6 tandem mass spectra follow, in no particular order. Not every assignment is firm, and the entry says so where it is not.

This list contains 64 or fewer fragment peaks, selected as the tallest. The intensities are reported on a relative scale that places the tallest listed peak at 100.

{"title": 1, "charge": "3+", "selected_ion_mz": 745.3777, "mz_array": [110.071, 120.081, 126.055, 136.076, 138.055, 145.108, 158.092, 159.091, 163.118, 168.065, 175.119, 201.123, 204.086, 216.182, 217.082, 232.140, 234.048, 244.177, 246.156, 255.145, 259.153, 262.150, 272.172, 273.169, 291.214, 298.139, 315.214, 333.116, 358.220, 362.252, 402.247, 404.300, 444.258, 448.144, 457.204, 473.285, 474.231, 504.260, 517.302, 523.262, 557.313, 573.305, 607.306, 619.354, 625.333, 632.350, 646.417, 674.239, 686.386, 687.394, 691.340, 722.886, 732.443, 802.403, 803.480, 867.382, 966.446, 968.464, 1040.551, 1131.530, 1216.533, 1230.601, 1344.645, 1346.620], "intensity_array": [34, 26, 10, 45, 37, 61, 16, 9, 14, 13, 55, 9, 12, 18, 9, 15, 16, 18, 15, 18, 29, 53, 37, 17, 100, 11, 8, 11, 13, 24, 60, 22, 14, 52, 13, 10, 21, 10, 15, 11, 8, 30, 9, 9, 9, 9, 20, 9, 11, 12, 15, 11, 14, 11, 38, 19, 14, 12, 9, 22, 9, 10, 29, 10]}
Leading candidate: (itraq4)-K(itraq4)AVTDFTSEVTYEPDSR as its M+1 isotope (prob. 85%)
Matched peaks: 120.081 imm(F) | 136.076 imm(Y) | 145.108 whole tag | 158.092 y1-NH3 | 175.119 y1 | 262.150 y2 | 402.247 b5²⁺ | 457.204 y4-NH3 | 474.231 y4 | 517.302 b7-H2O²⁺ | 625.333 b9-H2O²⁺ | 803.480 b5 | 867.382 y7 | 966.446 y8

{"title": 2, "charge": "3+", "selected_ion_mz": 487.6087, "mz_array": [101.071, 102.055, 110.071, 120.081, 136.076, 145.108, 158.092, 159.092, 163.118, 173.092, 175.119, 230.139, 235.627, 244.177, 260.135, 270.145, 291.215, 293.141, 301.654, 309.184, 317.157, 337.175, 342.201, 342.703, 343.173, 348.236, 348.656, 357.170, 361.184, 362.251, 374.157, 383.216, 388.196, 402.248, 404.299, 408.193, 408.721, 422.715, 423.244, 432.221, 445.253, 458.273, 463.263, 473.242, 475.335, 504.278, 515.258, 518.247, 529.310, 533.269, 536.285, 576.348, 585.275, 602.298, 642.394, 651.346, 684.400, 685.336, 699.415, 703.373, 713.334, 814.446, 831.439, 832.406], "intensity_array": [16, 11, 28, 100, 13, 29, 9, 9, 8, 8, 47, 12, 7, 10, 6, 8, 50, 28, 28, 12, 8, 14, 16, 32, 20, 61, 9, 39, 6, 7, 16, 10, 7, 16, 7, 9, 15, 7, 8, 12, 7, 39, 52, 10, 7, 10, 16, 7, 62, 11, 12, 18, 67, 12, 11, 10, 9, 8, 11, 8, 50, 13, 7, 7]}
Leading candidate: (itraq4)-VVDALGN(deam)AIDGK(itraq4) (prob. 99%)
Matched peaks: 145.108 whole tag | 244.177 b1 | 291.215 y1 | 348.236 y2 | 445.253 y3-H2O | 458.273 b3 | 463.263 y3 | 529.310 b4 | 576.348 y4 | 642.394 b5 | 699.415 b6 | 814.446 b7

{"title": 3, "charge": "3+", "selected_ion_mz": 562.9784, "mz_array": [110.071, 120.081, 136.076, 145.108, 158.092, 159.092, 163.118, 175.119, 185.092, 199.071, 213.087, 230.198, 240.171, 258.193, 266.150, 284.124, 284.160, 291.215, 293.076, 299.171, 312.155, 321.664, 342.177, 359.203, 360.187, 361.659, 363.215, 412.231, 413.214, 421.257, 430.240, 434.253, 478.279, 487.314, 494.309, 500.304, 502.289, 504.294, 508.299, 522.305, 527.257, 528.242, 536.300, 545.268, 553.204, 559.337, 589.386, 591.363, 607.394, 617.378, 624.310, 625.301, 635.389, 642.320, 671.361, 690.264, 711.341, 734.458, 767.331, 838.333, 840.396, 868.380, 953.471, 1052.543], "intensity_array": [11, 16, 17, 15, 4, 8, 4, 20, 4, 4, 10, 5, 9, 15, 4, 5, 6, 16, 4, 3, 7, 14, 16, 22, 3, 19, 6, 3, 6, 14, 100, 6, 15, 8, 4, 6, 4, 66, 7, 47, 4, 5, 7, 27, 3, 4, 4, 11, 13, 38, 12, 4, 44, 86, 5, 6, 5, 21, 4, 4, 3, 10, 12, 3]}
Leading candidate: (itraq4)-LYTLVLT(-h2o)DPDAPSR (prob. 45%); (itraq4)-LYTLVLTD(-h2o)PDAPSR (prob. 40%)
Matched peaks for the leading candidate: 136.076 imm(Y) | 145.108 whole tag | 158.092 y1-NH3 | 175.119 y1 | 185.092 PS internal | 199.071 T(-h2o)D internal | 213.087 DP internal | 230.198 a1 | 258.193 b1 | 284.124 PDA internal | 312.155 LT(-h2o)D internal | 321.664 y6²⁺ | 342.177 y3-NH3 | 359.203 y3 | 412.231 y4-H2O | 413.214 y4-NH3 | 421.257 b2 | 430.240 y4 | 494.309 a3 | 504.294 b3-H2O | 522.305 b3 | 527.257 y5-H2O | 528.242 y5-NH3 | 545.268 y5 | 607.394 a4 | 617.378 b4-H2O | 624.310 y6-H2O | 635.389 b4 | 642.320 y6 | 734.458 b5 | 953.471 y9 | 1052.543 y10

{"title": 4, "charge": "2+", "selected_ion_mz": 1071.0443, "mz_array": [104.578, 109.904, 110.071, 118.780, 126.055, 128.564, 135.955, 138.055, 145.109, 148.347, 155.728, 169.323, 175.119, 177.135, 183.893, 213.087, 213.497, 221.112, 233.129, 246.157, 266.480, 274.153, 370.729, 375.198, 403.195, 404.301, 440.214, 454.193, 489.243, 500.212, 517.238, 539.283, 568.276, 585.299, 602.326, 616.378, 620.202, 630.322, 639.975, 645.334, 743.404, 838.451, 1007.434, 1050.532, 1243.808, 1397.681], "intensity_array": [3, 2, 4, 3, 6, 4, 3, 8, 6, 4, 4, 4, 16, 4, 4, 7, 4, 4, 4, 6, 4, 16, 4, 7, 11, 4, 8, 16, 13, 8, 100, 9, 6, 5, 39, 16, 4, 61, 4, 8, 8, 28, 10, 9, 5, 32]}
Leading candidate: (itraq4)-EENLIPYSPDVQVHAER as its M+1 isotope (prob. 99%)
Matched peaks: 110.071 imm(H) | 145.109 whole tag | 175.119 y1 | 213.087 PD internal | 246.157 a1 | 274.153 b1 | 375.198 y3 | 403.195 b2 | 440.214 PDVQ internal | 489.243 a3 | 500.212 b3-NH3 | 517.238 b3 | 539.283 PDVQV internal | 602.326 a4 | 630.322 b4 | 743.404 b5 | 838.451 y7 | 1050.532 y9 | 1397.681 y12

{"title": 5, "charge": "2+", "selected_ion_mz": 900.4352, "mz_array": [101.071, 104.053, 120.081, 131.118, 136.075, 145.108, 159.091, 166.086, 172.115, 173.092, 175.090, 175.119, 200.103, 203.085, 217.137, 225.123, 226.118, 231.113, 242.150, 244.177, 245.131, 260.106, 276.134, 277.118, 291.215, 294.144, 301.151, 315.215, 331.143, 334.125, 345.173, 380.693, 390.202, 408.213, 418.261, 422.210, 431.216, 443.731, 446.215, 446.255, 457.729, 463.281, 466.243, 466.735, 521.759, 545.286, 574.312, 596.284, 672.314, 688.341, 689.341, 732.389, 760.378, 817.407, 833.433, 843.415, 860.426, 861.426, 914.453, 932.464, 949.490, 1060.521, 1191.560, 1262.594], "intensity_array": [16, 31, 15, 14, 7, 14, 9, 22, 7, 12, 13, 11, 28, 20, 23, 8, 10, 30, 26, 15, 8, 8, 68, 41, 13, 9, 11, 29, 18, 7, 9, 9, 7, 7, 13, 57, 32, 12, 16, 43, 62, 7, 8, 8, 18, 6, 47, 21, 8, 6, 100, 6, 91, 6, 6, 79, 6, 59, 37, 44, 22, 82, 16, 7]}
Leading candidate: (itraq4)-VAMQDATAQMAMLQF (prob. 99%)
Matched peaks: 101.071 imm(Q) | 104.053 imm(M) | 120.081 imm(F) | 145.108 whole tag | 166.086 y1 | 173.092 AT internal | 175.090 AM-CO internal | 200.103 AQ internal | 203.085 AM internal | 217.137 ML-CO internal | 242.150 LQ internal | 244.177 b1 | 245.131 ML internal | 260.106 MQ internal | 276.134 y2-H2O | 277.118 y2-NH3 | 294.144 y2 | 301.151 TAQ internal | 315.215 b2 | 331.143 AMQ internal | 334.125 MAM internal | 390.202 y3-NH3 | 418.261 a3 | 446.255 b3 | 574.312 b4 | 672.314 b5-NH3 | 689.341 b5 | 760.378 b6 | 833.433 a7 | 843.415 b7-H2O | 861.426 b7 | 914.453 b8-H2O | 932.464 b8 | 1060.521 b9 | 1191.560 b10 | 1262.594 b11

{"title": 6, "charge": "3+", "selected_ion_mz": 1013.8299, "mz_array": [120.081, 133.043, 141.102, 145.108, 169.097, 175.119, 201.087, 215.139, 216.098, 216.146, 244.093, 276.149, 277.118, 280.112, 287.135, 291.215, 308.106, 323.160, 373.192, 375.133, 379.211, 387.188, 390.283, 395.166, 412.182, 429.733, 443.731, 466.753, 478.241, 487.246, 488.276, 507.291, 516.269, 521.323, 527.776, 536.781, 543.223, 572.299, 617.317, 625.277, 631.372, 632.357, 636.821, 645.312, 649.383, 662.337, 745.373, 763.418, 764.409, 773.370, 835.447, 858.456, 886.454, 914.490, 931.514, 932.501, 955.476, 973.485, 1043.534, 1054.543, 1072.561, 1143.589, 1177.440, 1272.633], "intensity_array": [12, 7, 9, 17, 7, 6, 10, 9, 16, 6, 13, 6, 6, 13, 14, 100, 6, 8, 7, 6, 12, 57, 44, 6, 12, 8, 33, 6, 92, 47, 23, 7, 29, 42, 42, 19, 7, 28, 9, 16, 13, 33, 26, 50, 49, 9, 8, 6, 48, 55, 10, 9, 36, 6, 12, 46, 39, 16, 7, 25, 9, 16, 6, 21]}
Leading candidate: (itraq4)-AYHEQLSVAEITNAC(cam)FEPAN(deam)QMVK(itraq4) (prob. 99%)
Matched peaks: 120.081 imm(F) | 133.043 imm(C(cam)) | 141.102 PA-CO internal | 145.108 whole tag | 169.097 PA internal | 201.087 AE internal | 215.139 IT internal | 216.098 TN internal | 216.146 b1 | 244.093 N(deam)Q internal | 277.118 FE internal | 280.112 C(cam)F-CO internal | 287.135 TNA internal | 291.215 y1 | 308.106 C(cam)F internal | 323.160 b4²⁺ | 375.133 N(deam)QM internal | 379.211 b2 | 387.188 b5²⁺ | 390.283 y2 | 395.166 HEQ internal | 412.182 PAN(deam)Q internal | 443.731 b6²⁺ | 466.753 y7²⁺ | 478.241 b7-H2O²⁺ | 487.246 b7²⁺ | 488.276 a3 | 516.269 b3 | 521.323 y3 | 527.776 b8-H2O²⁺ | 536.781 b8²⁺ | 543.223 PAN(deam)QM internal | 572.299 b9²⁺ | 617.317 a4 | 631.372 y4-H2O | 632.357 y4-NH3 | 636.821 b10²⁺ | 645.312 b4 | 649.383 y4 | 745.373 a5 | 764.409 y5 | 773.370 b5 | 835.447 y6 | 858.456 a6 | 886.454 b6 | 932.501 y7 | 955.476 b7-H2O | 973.485 b7 | 1043.534 y8-H2O | 1054.543 b8-H2O | 1072.561 b8 | 1143.589 b9 | 1272.633 b10

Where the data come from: Origin (species): Mus musculus. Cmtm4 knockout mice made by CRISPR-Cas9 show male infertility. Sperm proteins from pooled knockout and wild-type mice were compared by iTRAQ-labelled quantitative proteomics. Conditions of this sample: material: sperm; itraq mix: Cmtm4 knockout and wild type. The sample was digested using trypsin. The instrument was Q Exactive.